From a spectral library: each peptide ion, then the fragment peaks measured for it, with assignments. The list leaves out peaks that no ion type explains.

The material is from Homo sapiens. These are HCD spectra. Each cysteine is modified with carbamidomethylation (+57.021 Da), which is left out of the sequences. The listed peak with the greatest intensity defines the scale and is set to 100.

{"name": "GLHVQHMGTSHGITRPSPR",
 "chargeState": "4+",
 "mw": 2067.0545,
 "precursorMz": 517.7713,
 "mz": [110.0716, 143.1178, 209.1401, 237.1349, 290.1610, 308.1713, 365.1930, 442.2599, 456.2567, 510.7894, 511.9305, 554.3086, 604.8287, 624.3414, 624.8289, 633.3388, 672.3557, 696.3786, 698.8597, 767.3869, 831.4203, 866.4819],
 "height": [70.0, 13.1, 12.8, 10.4, 12.6, 27.2, 8.3, 28.9, 20.1, 16.5, 12.7, 25.5, 15.6, 12.1, 12.1, 100.0, 10.1, 8.5, 38.6, 13.7, 12.0, 14.8],
 "annotation": ["imm(H)", "a(2)", "int(HV-CO)", "int(HV)", "b(3)-H2O", "b(3)", "int(HVQ)", "y(8)++", "y(4)", "y(9)++", "y(14)+++", "y(10)++", "y(11)++", "y(12)-H2O++", "y(12)-NH3++", "y(12)++", "b(6)", "y(6)-NH3", "y(13)++", "y(14)++", "y(15)++", "y(8)-NH3"]}
Conf.: near certain

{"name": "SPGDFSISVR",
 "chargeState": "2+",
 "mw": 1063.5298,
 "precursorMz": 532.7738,
 "mz": [120.0816, 155.0822, 157.0979, 175.1196, 185.0928, 224.1046, 242.1143, 270.1096, 357.1429, 361.2207, 474.3076, 480.2552, 489.2582, 504.2118, 523.7688, 561.3405, 708.4066, 823.4340, 862.4517, 880.4564, 977.5117],
 "height": [17.9, 7.3, 37.3, 21.7, 21.5, 7.3, 12.2, 20.8, 16.6, 23.4, 17.2, 5.3, 74.0, 5.9, 5.2, 47.8, 55.1, 32.1, 5.1, 100.0, 5.8],
 "annotation": ["imm(F)", "int(PG)", "a(2)", "y(1)", "b(2)", "b(3)-H2O", "b(3)", "int(PGD)", "b(4)", "y(3)", "y(4)", "y(9)-H2O++", "y(9)++", "b(5)", "p-H2O++", "y(5)", "y(6)", "y(7)", "y(8)-H2O", "y(8)", "y(9)"]}
Conf.: near certain

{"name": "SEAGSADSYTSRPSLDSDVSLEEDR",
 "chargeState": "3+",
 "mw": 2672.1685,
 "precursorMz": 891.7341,
 "mz": [175.1194, 189.0874, 216.0980, 217.0823, 288.1192, 290.1461, 327.1302, 345.1414, 402.1598, 414.1651, 432.1731, 485.1996, 548.2321, 661.3152, 731.3423, 748.3472, 809.3911, 847.4160, 852.9078, 885.7343, 903.4303, 984.9627, 1028.4803, 1049.4763, 1077.4802, 1085.9954, 1121.5107, 1164.4968, 1165.0283, 1185.0347, 1193.5388, 1220.0575, 1229.0619, 1461.6714],
 "height": [13.9, 58.6, 8.1, 100.0, 32.8, 8.5, 10.0, 9.1, 9.5, 10.3, 11.8, 13.7, 8.2, 7.8, 13.7, 31.1, 9.2, 21.2, 22.1, 9.7, 47.7, 31.2, 77.5, 23.8, 8.3, 84.4, 75.5, 12.1, 49.8, 12.2, 94.1, 8.1, 93.3, 11.9],
 "annotation": ["y(1)", "a(2)", "int(AGS)", "b(2)", "b(3)", "y(2)", "b(4)-H2O", "b(4)", "y(3)-NH3", "b(5)-H2O", "b(5)", "b(6)-H2O", "y(4)", "y(5)", "y(13)++", "y(6)", "y(14)++", "y(7)", "y(15)++", "p-H2O+++", "y(16)++", "y(17)++", "y(18)++", "y(9)", "y(19)-NH3++", "y(19)++", "y(20)++", "y(10)", "y(21)++", "y(22)-NH3++", "y(22)++", "y(23)-H2O++", "y(23)++", "y(13)"]}
Conf.: near certain

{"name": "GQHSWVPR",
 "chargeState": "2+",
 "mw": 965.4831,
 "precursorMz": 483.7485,
 "mz": [110.0717, 169.0611, 175.1191, 186.0874, 225.0985, 255.1452, 272.1719, 305.1356, 323.1458, 371.2409, 382.2039, 391.2088, 410.1769, 446.2322, 446.7279, 474.7465, 475.2404, 557.3205, 626.3382, 644.3516, 695.3240, 763.3986, 764.3916, 781.4099],
 "height": [42.0, 11.2, 12.0, 8.0, 10.1, 15.4, 25.8, 20.9, 13.0, 13.6, 38.4, 57.8, 6.3, 4.8, 4.6, 8.2, 10.5, 35.9, 3.1, 100.0, 4.6, 4.7, 3.4, 38.9],
 "annotation": ["imm(H)", "b(2)-NH3", "y(1)", "b(2)", "int(HS)", "y(2)-NH3", "y(2)", "b(3)-H2O", "b(3)", "y(3)", "y(6)-H2O++", "y(6)++", "b(4)", "y(7)-H2O++", "y(7)-NH3++", "p-H2O++", "p-NH3++", "y(4)", "y(5)-H2O", "y(5)", "b(6)", "y(6)-H2O", "y(6)-NH3", "y(6)"]}
Conf.: near certain

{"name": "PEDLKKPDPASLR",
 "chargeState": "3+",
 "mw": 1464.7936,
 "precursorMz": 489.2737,
 "mz": [175.1192, 183.1136, 185.0925, 199.1082, 201.1235, 213.0874, 227.1031, 242.1866, 272.1682, 342.1292, 378.2069, 442.2549, 462.2453, 510.7743, 543.3262, 562.8457, 620.3667, 684.8773, 755.4070],
 "height": [21.6, 7.1, 8.3, 19.3, 8.9, 7.6, 13.7, 8.1, 14.9, 17.3, 9.5, 9.2, 33.2, 9.1, 100.0, 8.6, 20.5, 22.8, 33.3],
 "annotation": ["y(1)", "int(SL-H2O)", "int(PD-CO)", "a(2)", "int(SL)", "int(PD)", "b(2)", "int(LK)", "y(5)++", "b(3)", "y(7)++", "y(8)++", "b(8)++", "b(9)++", "y(5)", "y(10)++", "y(11)++", "y(12)++", "y(7)"]}
Conf.: near certain